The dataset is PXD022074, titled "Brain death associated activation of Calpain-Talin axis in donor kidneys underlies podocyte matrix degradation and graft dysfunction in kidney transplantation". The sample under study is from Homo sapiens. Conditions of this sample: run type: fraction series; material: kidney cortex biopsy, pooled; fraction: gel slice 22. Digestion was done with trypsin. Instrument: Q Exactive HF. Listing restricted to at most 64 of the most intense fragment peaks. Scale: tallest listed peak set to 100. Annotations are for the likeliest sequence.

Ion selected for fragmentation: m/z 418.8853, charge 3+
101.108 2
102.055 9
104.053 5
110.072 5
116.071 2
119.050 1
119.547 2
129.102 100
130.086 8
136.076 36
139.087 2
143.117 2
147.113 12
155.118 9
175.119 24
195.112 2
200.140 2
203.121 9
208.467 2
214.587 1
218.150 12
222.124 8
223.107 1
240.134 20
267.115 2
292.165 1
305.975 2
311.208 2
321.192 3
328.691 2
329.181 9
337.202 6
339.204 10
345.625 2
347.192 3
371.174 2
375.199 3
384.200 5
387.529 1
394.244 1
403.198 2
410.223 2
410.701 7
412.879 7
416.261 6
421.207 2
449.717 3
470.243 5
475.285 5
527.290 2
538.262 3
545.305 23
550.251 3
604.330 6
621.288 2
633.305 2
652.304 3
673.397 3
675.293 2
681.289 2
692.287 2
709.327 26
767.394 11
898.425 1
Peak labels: 147.113: y1 +K, 218.150: y2 +A, 347.192: y3 +E, 475.285: y4 +K, 604.330: y5 +E, 767.394: y6 +Y, 384.200: y6++, 898.425: y7 +M, 449.717: y7++, 129.102: y1-H2O, 130.086: y1-NH3, 200.140: y2-H2O, 329.181: y3-H2O, 375.199: y6-H2O++, 240.134: b2-H2O, 339.204: b3-H2O, 470.243: b4-H2O, 633.305: b5-H2O, 102.055: a1, 412.879: parent-H2O+++, 403.198: int(YEK-H2O), 421.207: int(YEK), 550.251: int(YEKE), 101.108: immonium K, 104.053: immonium M, 136.076: immonium Y
Peptide: EKVMYEKEAK
Conf.: 99%
Molecular formula: C55H91N13O18S
Precursor mass error: +1.2 ppm
Explained intensity: 61%
From protein: Tubulin-specific chaperone A (TBCA, O75347)
Residues: 22-31
Protein's organism: Homo sapiens
Residues the ladder does not order: E1-V3